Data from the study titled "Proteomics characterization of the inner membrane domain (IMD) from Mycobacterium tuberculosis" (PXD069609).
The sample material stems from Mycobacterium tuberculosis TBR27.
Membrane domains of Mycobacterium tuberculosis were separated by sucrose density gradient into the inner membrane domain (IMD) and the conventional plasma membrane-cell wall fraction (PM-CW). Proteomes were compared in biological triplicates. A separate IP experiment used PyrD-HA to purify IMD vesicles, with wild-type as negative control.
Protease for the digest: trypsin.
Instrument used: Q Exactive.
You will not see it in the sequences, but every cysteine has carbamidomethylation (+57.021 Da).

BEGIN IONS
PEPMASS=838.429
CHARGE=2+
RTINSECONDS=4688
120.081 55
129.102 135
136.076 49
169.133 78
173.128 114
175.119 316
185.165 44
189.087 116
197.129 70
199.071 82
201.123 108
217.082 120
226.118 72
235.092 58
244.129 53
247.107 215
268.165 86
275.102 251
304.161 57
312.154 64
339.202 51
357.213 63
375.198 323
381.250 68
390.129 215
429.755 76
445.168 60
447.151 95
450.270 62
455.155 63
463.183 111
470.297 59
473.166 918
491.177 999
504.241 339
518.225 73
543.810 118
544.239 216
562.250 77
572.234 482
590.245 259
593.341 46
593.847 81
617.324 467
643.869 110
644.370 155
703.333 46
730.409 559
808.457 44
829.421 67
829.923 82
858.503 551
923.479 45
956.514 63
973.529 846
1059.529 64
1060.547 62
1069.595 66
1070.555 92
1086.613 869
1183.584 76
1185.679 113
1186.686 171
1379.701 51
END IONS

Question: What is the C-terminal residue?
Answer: R, arginine.

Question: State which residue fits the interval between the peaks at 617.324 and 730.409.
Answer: For a gap of 113.085, the match is leucine or isoleucine (L/I), with residue mass 113.084.

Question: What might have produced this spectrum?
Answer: (pyro)-QYDTVIDKLIEAER, confident, 99%

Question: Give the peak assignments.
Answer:
| m/z | ion |
|---|---|
| 175.12 | y1 +R |
| 304.16 | y2 +E |
| 375.20 | y3 +A |
| 504.24 | y4 +E |
| 617.32 | y5 +I |
| 730.41 | y6 +L |
| 858.50 | y7 +K |
| 429.76 | y7(2+) |
| 973.53 | y8 +D |
| 1086.61 | y9 +I |
| 543.81 | y9(2+) |
| 1185.68 | y10 +V |
| 593.34 | y10(2+) |
| 643.87 | y11(2+) +T |
| 275.10 | b2 +(pyro)-QY |
| 390.13 | b3 +D |
| 491.18 | b4 +T |
| 590.25 | b5 +V |
| 703.33 | b6 +I |
| 1059.53 | b9 +DKL |
| 1069.60 | y9-17 |
| 473.17 | b4-18 |
| 572.23 | b5-18 |
| 247.11 | a2 |
| 463.18 | a4 |
| 562.25 | a5 |
| 829.42 | prec-18(2+) |
| 829.92 | prec-17(2+) |
| 173.13 | internal TV-28 |
| 189.09 | internal DT-28 |
| 199.07 | internal DT-18 |
| 201.12 | internal TV |
| 217.08 | internal DT |
| 244.13 | internal DK |
| 357.21 | internal IDK |
| 470.30 | internal IDKL |
| 136.08 | immonium Y |
| 644.37 | y11(2+) 13C |
| 1060.55 | b9 13C |